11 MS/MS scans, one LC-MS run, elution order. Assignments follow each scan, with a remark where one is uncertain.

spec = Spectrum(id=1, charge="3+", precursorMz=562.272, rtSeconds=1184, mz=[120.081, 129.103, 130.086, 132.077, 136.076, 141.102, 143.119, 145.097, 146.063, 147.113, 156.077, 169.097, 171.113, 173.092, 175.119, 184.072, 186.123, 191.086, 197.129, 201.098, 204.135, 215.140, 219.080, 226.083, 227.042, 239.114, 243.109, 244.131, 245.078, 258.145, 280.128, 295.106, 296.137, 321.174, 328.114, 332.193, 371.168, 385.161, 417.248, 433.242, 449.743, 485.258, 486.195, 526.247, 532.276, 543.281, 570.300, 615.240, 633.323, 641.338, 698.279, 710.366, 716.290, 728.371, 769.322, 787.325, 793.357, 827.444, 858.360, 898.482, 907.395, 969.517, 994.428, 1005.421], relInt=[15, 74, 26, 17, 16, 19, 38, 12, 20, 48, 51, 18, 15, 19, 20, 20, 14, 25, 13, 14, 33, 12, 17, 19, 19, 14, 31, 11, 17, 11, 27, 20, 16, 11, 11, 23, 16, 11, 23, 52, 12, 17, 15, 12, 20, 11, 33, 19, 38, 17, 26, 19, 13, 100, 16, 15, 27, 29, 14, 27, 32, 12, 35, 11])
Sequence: no confident match

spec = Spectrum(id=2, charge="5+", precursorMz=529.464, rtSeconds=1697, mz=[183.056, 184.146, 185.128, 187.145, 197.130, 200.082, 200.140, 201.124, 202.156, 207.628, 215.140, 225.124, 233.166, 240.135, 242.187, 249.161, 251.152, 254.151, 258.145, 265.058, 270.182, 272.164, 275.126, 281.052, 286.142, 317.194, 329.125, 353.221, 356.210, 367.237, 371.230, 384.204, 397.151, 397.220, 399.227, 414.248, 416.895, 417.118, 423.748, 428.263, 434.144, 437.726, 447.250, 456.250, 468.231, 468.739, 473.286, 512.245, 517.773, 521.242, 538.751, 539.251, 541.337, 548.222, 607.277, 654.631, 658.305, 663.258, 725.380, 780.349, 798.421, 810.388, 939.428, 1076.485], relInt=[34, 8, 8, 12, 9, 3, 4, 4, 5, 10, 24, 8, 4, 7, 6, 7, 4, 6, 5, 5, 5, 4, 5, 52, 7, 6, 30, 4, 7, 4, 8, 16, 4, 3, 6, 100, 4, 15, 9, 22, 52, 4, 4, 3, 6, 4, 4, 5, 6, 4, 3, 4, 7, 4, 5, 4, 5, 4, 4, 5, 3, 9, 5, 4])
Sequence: unknown

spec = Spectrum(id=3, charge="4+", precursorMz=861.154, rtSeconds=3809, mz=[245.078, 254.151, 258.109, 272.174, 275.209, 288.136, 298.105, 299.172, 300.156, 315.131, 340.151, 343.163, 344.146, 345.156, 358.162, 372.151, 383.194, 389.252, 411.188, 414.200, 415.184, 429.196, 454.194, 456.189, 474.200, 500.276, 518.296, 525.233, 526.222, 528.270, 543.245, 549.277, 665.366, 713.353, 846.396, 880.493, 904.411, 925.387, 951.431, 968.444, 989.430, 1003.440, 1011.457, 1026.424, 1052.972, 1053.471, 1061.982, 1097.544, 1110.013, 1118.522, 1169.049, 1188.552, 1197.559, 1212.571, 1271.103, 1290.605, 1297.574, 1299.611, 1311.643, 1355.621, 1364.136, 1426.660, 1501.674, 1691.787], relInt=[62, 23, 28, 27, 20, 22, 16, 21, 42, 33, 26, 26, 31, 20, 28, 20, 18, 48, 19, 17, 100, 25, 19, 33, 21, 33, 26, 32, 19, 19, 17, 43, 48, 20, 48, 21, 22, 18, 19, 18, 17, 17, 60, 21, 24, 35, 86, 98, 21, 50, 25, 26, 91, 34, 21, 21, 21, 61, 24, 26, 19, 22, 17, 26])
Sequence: AVEDLNAEGFGTLTSQDHQDVDGC(+57.02)SKFENKK selected as M+2
Confidence: very high
Molecular formula: C144H223N41O55S | Monoisotopic mass: 3438.5634 Da | Share of listed intensity explained: 76%
Fragment annotation:
ED internal 245.078
AEG internal 258.109
y2 275.209
LNA internal 299.172
b3 300.156
NAE internal 315.131
EDL-H2O internal 340.151
DLN internal 343.163
VED internal 344.146
EDL internal 358.162
NAEG internal 372.151
y3 389.252
DLNA internal 414.200
b4 415.184
a5 500.276
y4 518.296
b5 528.270
y9^2+ 549.277
y5 665.366
b7 713.353
y14^2+ 846.396
y7 880.493
y17^2+ 1011.457
y18-H2O^2+ 1052.972
y18-NH3^2+ 1053.471
y18^2+ 1061.982
y9 1097.544
y19-NH3^2+ 1110.013
y19^2+ 1118.522
y20^2+ 1169.049
y21-H2O^2+ 1188.552
y21^2+ 1197.559
y10 1212.571
y22^2+ 1271.103
y23-H2O^2+ 1290.605
y23^2+ 1299.611
y11 1311.643
y24-NH3^2+ 1355.621
y24^2+ 1364.136
y12 1426.660
y14 1691.787

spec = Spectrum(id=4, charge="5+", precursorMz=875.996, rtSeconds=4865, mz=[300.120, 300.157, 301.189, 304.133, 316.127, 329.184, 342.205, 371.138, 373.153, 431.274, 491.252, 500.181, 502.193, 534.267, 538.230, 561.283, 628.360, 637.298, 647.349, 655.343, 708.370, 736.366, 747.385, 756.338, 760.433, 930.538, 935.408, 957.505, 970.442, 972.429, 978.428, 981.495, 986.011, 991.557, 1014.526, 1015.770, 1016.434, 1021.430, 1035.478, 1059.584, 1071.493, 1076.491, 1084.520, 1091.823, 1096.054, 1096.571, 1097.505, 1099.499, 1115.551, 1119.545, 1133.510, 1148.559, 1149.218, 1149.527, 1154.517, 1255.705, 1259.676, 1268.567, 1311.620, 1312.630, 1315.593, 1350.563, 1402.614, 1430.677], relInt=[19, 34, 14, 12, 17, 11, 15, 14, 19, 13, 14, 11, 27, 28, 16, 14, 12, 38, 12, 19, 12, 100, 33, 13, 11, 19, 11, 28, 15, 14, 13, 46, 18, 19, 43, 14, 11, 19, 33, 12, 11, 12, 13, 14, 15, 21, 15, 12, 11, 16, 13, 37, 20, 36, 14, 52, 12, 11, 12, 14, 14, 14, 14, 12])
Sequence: ADWEADLLATGGIEEC(+57.02)PARYPNM(+15.99)HDDFSTNPHSVNYHK selected as M+2
Confidence: very low
Other possibilities: ADWEADLLATGGIEEC(+57.02)PARYPN(+0.98)M(+15.99)HDDFSTNPHSVNYHK selected as M+1 (very low); ADWEADLLATGGIEEC(+57.02)PARYPNM(+15.99)HDDFSTN(+0.98)PHSVNYHK selected as M+1 (very low)
Fragment annotation (best match):
b3 373.153
y8^2+ 491.252
b4 502.193
y4 561.283
y6 747.385
y8 981.495
y17-NH3^2+ 1021.430
b21-H2O^2+ 1149.527
y12 1430.677

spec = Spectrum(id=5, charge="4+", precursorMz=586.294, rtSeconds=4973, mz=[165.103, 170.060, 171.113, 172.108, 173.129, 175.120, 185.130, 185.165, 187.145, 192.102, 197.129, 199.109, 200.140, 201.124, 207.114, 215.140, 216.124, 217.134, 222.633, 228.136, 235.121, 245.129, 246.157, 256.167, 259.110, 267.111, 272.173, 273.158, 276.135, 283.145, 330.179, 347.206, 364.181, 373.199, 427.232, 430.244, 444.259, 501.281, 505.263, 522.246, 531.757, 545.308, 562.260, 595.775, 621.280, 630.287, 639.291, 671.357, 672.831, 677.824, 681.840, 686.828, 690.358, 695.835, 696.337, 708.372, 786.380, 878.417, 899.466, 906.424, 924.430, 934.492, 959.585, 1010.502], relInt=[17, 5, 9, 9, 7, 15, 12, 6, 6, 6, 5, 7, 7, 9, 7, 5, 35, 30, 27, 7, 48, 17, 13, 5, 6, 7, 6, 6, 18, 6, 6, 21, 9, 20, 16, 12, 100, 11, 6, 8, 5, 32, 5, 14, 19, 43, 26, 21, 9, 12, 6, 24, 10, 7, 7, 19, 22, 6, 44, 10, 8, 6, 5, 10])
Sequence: HPFWEQVHESLPFYTPTGR(+14.02)
Confidence: low
Other possibilities: HPFWEQVHESIPFYTPTGR(+14.02) (low)
Fragment annotation (best match):
y3-H2O^2+ 165.103
TP-CO internal 171.113
y1-NH3 172.108
SL-CO internal 173.129
TP internal 199.109
QV-CO internal 200.140
SL internal 201.124
PF-CO internal 217.134
y4^2+ 222.633
QV internal 228.136
b2 235.121
PF internal 245.129
y2 246.157
HE internal 267.111
y5^2+ 273.158
y3-NH3 330.179
y3 347.206
b3-H2O 364.181
y4-NH3 427.232
y4 444.259
b8-H2O^2+ 522.246
y5 545.308
b9^2+ 595.775
b10-H2O^2+ 630.287
b10^2+ 639.291
b11-H2O^2+ 686.828
y6-H2O 690.358
b11^2+ 695.835
b11^2+ iso1 696.337
y6 708.372
b7-H2O 906.424
y8-H2O 934.492

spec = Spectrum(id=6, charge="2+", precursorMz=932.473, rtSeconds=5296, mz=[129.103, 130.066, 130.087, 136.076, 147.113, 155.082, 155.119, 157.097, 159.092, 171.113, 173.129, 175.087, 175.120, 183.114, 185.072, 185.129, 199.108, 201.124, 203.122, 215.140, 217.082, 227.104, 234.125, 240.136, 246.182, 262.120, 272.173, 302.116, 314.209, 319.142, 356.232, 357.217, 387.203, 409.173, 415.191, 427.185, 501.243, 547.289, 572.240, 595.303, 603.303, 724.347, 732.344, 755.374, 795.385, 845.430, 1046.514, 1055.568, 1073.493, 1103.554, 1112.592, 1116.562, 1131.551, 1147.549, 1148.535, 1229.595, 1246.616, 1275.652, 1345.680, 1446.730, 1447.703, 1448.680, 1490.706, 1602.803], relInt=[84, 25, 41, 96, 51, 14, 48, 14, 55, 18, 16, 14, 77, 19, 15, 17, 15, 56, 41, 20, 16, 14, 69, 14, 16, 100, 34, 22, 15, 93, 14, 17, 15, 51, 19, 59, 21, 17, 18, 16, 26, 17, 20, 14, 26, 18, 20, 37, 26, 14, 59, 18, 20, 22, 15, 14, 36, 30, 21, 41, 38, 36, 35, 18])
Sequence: NFGVTVVTYQPFDQVK + a sodium ion in place of a proton (+21.982 Da) (site open)
Confidence: high
Fragment annotation:
y1-H2O 129.103
y1-NH3 130.087
Y immonium 136.076
y1 147.113
a2 234.125
y2 246.182
b2 262.120
b3-NH3 302.116
b3 319.142
y3-H2O 356.232
y3-NH3 357.217
b5-H2O 501.243
y6 755.374
y9 1147.549
y10-NH3 1229.595
y10 1246.616
y11 1345.680
y12 1446.730
b13 1490.706

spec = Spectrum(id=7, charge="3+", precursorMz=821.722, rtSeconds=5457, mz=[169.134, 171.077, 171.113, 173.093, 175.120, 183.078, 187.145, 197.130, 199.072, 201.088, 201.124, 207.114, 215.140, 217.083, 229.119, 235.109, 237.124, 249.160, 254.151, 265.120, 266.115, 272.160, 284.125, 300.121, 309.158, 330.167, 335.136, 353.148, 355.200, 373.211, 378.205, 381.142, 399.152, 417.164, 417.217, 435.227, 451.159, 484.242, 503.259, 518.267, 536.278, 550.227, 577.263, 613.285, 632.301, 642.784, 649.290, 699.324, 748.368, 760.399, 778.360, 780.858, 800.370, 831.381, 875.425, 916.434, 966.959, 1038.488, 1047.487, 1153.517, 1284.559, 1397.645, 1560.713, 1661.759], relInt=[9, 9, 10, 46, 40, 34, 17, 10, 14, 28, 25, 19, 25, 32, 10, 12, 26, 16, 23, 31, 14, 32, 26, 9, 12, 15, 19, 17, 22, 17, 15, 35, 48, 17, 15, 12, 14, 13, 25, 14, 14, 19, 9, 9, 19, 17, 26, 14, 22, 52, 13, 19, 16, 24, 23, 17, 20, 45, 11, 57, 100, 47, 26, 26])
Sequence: EATDITGITYIMDYDKEQAER selected as M+1
Confidence: very high
Molecular formula: C105H164N26O40S | Monoisotopic mass: 2461.1319 Da | Share of listed intensity explained: 75%
Fragment annotation:
GI internal 171.113
a2 173.093
y1 175.120
b2-H2O 183.078
IT-CO internal 187.145
IT-H2O internal 197.130
TD-H2O internal 199.072
b2 201.088
DI-CO internal 201.124
IT internal 215.140
TD internal 217.083
DI internal 229.119
TY-CO internal 237.124
ITG-H2O internal 254.151
TY internal 265.120
ITG internal 272.160
b3-H2O 284.125
TDI internal 330.167
TGIT internal 373.211
ITY internal 378.205
b4-H2O 399.152
b4 417.164
GITY internal 435.227
y4 503.259
y9^2+ 577.263
b6-H2O 613.285
y5 632.301
y10^2+ 642.784
y11^2+ 699.324
y6 760.399
y12^2+ 780.858
y13^2+ 831.381
y7 875.425
y15^2+ 916.434
y16^2+ 966.959
y8 1038.488
y9 1153.517
y10 1284.559
y11 1397.645
y12 1560.713
y13 1661.759

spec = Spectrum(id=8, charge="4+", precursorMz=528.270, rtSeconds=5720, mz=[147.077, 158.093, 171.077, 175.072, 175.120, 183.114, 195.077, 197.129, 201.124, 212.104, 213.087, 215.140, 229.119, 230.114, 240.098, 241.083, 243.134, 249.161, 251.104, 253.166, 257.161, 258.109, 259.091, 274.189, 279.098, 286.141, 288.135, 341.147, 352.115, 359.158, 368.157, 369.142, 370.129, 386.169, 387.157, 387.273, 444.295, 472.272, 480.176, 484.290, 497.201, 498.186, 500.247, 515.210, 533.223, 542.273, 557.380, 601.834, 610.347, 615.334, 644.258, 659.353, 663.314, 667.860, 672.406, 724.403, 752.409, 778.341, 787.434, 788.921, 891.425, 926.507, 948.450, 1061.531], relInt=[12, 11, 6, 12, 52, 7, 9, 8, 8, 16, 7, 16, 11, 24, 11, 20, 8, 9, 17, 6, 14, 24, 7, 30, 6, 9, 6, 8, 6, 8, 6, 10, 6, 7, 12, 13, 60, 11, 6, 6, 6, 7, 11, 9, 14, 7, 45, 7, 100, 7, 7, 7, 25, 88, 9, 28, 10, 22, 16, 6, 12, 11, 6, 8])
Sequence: SSTQEELDYLRDDLGLVR selected as M+1
Confidence: very high
Molecular formula: C89H145N25O34 | Monoisotopic mass: 2108.0386 Da | Share of listed intensity explained: 77%
Fragment annotation:
a2 147.077
y1-NH3 158.093
b2 175.072
y1 175.120
LD-CO internal 201.124
TQ-H2O internal 212.104
EL-CO internal 215.140
LD internal 229.119
TQ internal 230.114
EE-H2O internal 241.083
EL internal 243.134
DY-CO internal 251.104
y2-NH3 257.161
b3-H2O 258.109
EE internal 259.091
y2 274.189
DY internal 279.098
DLG internal 286.141
TQE-H2O internal 341.147
TQE internal 359.158
b4-H2O 386.169
y3 387.273
y4 444.295
y8^2+ 472.272
LRDD internal 500.247
b5-H2O 515.210
b5 533.223
y5 557.380
y10-NH3^2+ 601.834
y10^2+ 610.347
b6-H2O 644.258
y11-NH3^2+ 659.353
y11^2+ 667.860
y6 672.406
y12^2+ 724.403
y7 787.434
y13^2+ 788.921
y8-NH3 926.507

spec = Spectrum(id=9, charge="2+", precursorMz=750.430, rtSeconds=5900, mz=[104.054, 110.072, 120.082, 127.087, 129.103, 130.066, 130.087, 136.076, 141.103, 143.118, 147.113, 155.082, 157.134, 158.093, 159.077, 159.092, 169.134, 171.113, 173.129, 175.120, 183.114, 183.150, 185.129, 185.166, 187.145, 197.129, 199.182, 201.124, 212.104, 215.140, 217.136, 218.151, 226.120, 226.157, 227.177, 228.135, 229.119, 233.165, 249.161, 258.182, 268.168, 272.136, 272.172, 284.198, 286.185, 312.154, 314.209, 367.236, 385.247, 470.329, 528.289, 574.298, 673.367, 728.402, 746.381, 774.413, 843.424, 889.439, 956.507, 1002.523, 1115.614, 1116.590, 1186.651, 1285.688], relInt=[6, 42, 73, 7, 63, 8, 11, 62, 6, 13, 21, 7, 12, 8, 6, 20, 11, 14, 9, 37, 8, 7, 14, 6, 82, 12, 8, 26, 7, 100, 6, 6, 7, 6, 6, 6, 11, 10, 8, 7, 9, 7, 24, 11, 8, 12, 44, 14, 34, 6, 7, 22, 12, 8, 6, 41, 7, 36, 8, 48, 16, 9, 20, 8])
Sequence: TLVAILDTVGS(+27.99)INR
Confidence: high
Molecular formula: C65H114N18O22 | Monoisotopic mass: 1498.8355 Da | Share of listed intensity explained: 56%
Fragment annotation:
VA-CO internal 143.118
AI-CO internal 157.134
y1-NH3 158.093
VA internal 171.113
TV-CO internal 173.129
y1 175.120
TV-H2O internal 183.114
AI internal 185.129
a2 187.145
b2-H2O 197.129
IL-CO internal 199.182
TV internal 201.124
b2 215.140
IL internal 227.177
IN internal 228.135
LD internal 229.119
y2-NH3 272.136
LVA internal 284.198
b3 314.209
b4-H2O 367.236
b4 385.247
y5 574.298
y6 673.367
y7 774.413
y8 889.439
y9 1002.523
y10 1115.614
y11 1186.651

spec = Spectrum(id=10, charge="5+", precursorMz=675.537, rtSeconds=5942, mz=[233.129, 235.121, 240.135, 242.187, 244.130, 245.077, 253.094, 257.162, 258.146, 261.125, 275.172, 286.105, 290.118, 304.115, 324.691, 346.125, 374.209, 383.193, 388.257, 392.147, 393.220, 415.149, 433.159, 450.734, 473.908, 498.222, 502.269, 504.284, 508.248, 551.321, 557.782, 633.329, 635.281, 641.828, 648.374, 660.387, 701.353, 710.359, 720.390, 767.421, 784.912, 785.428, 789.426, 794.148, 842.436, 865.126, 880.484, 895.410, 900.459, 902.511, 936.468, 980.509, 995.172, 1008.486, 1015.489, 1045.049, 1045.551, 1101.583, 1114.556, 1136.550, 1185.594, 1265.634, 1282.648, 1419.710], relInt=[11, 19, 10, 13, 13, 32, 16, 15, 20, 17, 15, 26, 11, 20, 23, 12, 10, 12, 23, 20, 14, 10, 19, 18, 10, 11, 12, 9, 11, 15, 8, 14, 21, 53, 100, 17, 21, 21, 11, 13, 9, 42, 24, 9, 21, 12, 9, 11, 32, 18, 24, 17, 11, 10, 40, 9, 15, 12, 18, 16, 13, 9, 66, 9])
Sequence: AMSTDEFFDKLEAEVLKHPAVN(+0.98)DHPYLQK
Confidence: very high
Molecular formula: C152H229N37O48S | Monoisotopic mass: 3372.6336 Da | Share of listed intensity explained: 79%
Fragment annotation:
PY-CO internal 233.129
HP internal 235.121
KL internal 242.187
DK internal 244.130
DE internal 245.077
DH internal 253.094
y2-H2O 257.162
y2-NH3 258.146
PY internal 261.125
y2 275.172
STD-H2O internal 286.105
b3 290.118
STD internal 304.115
y5^2+ 324.691
TDE internal 346.125
PYL internal 374.209
PAVN(+0.98) internal 383.193
y3 388.257
DEF internal 392.147
y6^2+ 393.220
STDE internal 433.159
y7^2+ 450.734
y12^3+ 473.908
PAVN(+0.98)D internal 498.222
PYLQ internal 502.269
FDKL internal 504.284
y8^2+ 508.248
y4 551.321
y9^2+ 557.782
PAVN(+0.98)DH internal 635.281
y11^2+ 641.828
y5 648.374
y12-H2O^2+ 701.353
y12^2+ 710.359
y6 785.428
y15^2+ 880.484
y7 900.459
y25^3+ 995.172
y8 1015.489
y18^2+ 1045.049
y18^2+ iso1 1045.551
y19^2+ 1101.583
y9 1114.556
y10 1185.594
y11 1282.648
y12 1419.710

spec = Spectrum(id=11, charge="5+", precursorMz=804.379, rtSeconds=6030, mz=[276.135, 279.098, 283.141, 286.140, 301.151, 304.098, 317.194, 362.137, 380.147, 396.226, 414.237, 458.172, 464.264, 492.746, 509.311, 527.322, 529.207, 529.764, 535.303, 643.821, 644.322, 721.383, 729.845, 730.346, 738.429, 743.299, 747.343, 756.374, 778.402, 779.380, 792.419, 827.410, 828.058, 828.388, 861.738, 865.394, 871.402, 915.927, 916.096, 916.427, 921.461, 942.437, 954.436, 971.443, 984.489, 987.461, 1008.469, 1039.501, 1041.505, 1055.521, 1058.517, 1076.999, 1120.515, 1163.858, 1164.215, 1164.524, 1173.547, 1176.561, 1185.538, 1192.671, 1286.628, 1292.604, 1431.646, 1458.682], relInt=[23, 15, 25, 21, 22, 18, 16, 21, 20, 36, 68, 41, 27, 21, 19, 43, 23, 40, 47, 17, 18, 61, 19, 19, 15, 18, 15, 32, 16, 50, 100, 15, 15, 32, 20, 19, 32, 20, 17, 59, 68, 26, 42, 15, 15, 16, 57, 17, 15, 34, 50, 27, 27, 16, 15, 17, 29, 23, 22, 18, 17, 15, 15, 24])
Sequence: IDGKLPNMDAVDYTLESH(+15.99)GQTGDVGDLDHEAWAFAGR selected as M+1
Confidence: very low
Other possibilities: IDGKLPNMDAVDYTLESHGQTGDVGDLDH(+15.99)EAWAFAGR selected as M+1 (very low)
Fragment annotation (best match):
FAG internal 276.135
b3 286.140
DGK internal 301.151
DYT-H2O internal 362.137
DYT internal 380.147
b4-H2O 396.226
b4 414.237
PNMD internal 458.172
b9^2+ 492.746
b5-H2O 509.311
b5 527.322
PNMDA internal 529.207
b7-NH3 721.383
y7 778.402
b9 984.489
b18^2+ 1008.469
b10 1055.521

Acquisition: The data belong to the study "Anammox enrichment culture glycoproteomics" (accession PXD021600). Species in the dataset: Candidatus Kuenenia stuttgartensis and Candidatus Brocadia sapporoensis. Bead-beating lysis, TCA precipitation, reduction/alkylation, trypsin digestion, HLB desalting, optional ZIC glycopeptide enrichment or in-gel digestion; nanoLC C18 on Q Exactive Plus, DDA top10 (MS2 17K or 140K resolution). Experimental condition: material: enrichment culture biomass. Proteolysis was carried out with trypsin. For these spectra the fragmentation method was HCD.